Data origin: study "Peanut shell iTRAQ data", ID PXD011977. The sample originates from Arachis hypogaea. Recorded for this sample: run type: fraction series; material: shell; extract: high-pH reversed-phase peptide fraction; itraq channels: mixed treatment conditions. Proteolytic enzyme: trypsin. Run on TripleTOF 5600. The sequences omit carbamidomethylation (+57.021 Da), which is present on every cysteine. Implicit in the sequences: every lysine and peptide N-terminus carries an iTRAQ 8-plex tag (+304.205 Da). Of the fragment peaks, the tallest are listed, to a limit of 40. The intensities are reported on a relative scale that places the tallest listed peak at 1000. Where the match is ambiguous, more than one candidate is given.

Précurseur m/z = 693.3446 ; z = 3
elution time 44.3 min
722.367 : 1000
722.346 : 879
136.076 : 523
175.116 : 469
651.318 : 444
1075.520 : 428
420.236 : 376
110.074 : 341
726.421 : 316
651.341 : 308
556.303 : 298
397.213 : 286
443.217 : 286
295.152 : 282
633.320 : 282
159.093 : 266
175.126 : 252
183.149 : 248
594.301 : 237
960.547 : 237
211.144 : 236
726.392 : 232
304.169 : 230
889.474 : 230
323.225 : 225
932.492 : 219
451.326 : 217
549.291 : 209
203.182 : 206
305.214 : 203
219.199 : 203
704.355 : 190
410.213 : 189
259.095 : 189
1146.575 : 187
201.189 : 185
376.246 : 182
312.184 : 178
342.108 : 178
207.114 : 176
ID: DSSGAPLADAYGLLMHR (very strong)
Modifications: only the fixed ones
Calculated monoisotopic mass: 2077.0569 Da
Cleavages seen: 11 of 16
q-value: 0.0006
Fragment annotation: 110.074 -> immonium H | 136.076 -> immonium Y | 175.116 -> y1 | 183.149 -> int. PL-CO | 211.144 -> int. PL | 295.152 -> y2-NH3 | 305.214 -> intact tag | 420.236 -> b1 | 443.217 -> y3 | 556.303 -> y4 | 594.301 -> b3 | 633.320 -> b4-H2O | 651.318 -> b4 | 704.355 -> b5-H2O | 722.367 -> b5 | 726.421 -> y6 | 889.474 -> y7 | 932.492 -> b7 | 1075.520 -> y9 | 1146.575 -> y10